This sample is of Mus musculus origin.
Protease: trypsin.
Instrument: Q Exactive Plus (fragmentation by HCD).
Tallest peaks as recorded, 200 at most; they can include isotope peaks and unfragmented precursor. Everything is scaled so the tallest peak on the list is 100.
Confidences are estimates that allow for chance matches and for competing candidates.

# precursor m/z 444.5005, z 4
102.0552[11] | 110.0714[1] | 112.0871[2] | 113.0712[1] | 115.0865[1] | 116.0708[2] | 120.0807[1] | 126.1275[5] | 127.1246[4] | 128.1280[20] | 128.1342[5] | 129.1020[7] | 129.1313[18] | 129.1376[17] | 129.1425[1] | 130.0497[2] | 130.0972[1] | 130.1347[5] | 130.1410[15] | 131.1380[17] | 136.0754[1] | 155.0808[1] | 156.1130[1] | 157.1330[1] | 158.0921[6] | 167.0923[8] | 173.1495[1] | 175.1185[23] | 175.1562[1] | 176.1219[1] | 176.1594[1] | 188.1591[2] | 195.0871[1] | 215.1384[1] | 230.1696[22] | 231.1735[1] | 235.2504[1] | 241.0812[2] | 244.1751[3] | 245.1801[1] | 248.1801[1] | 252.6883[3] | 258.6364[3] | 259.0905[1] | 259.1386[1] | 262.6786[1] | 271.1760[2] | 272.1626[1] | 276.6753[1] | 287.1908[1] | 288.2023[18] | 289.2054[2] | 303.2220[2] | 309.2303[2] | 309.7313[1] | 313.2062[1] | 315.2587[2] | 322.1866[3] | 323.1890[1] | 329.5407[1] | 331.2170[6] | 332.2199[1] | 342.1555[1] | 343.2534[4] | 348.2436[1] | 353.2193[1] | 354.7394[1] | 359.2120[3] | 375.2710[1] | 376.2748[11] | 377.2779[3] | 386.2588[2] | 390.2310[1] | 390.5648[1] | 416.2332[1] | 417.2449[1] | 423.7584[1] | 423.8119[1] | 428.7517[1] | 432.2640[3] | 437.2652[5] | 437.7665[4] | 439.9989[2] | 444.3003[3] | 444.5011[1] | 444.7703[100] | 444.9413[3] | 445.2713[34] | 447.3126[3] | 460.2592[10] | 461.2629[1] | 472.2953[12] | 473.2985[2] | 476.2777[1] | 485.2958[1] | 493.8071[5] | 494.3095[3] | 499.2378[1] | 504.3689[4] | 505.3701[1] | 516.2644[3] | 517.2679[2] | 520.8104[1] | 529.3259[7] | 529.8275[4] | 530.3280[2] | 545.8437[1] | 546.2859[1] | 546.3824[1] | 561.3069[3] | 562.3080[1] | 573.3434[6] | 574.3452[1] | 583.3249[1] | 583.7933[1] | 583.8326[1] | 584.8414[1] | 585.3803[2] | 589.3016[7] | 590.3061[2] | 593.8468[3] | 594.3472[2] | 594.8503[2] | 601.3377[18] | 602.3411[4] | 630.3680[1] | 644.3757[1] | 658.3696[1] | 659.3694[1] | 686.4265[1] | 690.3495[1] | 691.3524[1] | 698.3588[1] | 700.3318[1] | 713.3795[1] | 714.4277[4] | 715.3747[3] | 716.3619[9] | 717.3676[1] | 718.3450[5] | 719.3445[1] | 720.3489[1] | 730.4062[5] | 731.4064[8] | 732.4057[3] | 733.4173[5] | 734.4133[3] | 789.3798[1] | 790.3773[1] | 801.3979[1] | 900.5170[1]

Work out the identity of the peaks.
y1 +R 175.1185 | y2 +F 322.1866 | y3 +H[Carbamidomethyl] 516.2644 | y3++ 258.6364 | y4++ +K[TMT6plex] 437.2652 | y5++ +L 493.8071 | y5+++ 329.5407 | y6++ +A 529.3259 | y6+++ 353.2193 | y7++ +E 593.8468 | y8++ +E 658.3696 | b1 +[TMT6plex]-T 331.2170 | b2 +E 460.2592 | b3 +E 589.3016 | b4 +E 718.3450 | b5 +A 789.3798 | b7++ +LK[TMT6plex] 630.3680 | y1-NH3 158.0921 | y3-NH3 499.2378 | y4-NH3++ 428.7517 | y5-NH3++ 485.2958 | y6-NH3++ 520.8104 | y7-H2O++ 584.8414 | b4-H2O 700.3318 | a1 303.2220 | a2 432.2640 | a3 561.3069 | a4 690.3495 | precursor-H2O++++ 439.9989 | precursor++++ 444.5011 | imm. E 102.0552 | imm. H 110.0714 | imm. R-NH3 112.0871 | imm. F 120.0807 | tag ion 230.1696 | reporter ion 126.1275 | reporter ion 127.1246 | reporter ion 128.1280 | reporter ion 128.1342 | reporter ion 129.1313 | reporter ion 129.1376 | reporter ion 129.1425 | reporter ion 130.1347 | reporter ion 130.1410 | reporter ion 131.1380 | y1 iso1 176.1219 | tag ion iso1 231.1735 | y3++ iso1 259.1386 | y2 iso1 323.1890 | b1 iso1 332.2199 | y4++ iso1 437.7665 | b2 iso1 461.2629 | y5++ iso1 494.3095 | y3 iso1 517.2679 | y6++ iso1 529.8275 | y6++ iso2 530.3280 | a3 iso1 562.3080 | b3 iso1 590.3061 | y7++ iso1 594.3472 | y7++ iso2 594.8503 | a4 iso1 691.3524 | b4 iso1 719.3445 | b4 iso2 720.3489 | b5 iso1 790.3773

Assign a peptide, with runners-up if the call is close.
- [TMT6plex]-TEEEALK[TMT6plex]H[Carbamidomethyl]FR (0.90)

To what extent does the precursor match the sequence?
The computed m/z is 444.5018; the error is therefore -2.8 ppm.